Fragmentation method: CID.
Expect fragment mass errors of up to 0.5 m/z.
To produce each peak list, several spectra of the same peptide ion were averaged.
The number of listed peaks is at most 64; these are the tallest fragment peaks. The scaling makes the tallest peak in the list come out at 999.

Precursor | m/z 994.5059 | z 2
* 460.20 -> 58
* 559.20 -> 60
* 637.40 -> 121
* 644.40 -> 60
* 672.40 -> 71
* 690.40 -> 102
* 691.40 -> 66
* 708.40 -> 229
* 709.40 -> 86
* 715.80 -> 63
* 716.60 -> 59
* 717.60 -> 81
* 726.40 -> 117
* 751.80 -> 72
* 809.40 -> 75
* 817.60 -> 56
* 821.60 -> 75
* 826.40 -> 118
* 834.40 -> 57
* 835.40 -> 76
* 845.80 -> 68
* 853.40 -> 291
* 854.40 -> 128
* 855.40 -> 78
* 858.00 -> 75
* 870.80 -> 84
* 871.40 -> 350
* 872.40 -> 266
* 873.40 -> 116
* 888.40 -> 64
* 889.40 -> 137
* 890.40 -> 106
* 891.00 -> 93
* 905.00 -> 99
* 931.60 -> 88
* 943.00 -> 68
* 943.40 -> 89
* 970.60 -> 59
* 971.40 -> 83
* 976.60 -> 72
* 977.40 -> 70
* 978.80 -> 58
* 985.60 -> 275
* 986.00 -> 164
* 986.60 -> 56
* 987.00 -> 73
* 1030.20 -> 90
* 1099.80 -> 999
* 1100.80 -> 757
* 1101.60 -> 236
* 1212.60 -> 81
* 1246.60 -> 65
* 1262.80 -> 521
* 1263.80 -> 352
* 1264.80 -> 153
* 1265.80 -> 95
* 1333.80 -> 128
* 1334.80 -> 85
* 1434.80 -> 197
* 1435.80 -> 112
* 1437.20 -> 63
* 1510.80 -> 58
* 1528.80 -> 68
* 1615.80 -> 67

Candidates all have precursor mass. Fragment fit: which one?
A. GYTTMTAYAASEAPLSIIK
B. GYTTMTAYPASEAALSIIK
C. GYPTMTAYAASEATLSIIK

Option B.

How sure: confident
Peaks accounted for: 644.40 is y6; 931.60 is y9; 1099.80 is y11; 1262.80 is y12; 1333.80 is y13; 1434.80 is y14; 726.40 is b7; 889.40 is b8; 1528.80 is b15; 1615.80 is b16; 637.40 is b6-H2O; 708.40 is b7-H2O; 871.40 is b8-H2O; 1510.80 is b15-H2O; 709.40 is b7-H2O iso1; 1100.80 is y11 iso1; 1263.80 is y12 iso1; 1334.80 is y13 iso1; 1435.80 is y14 iso1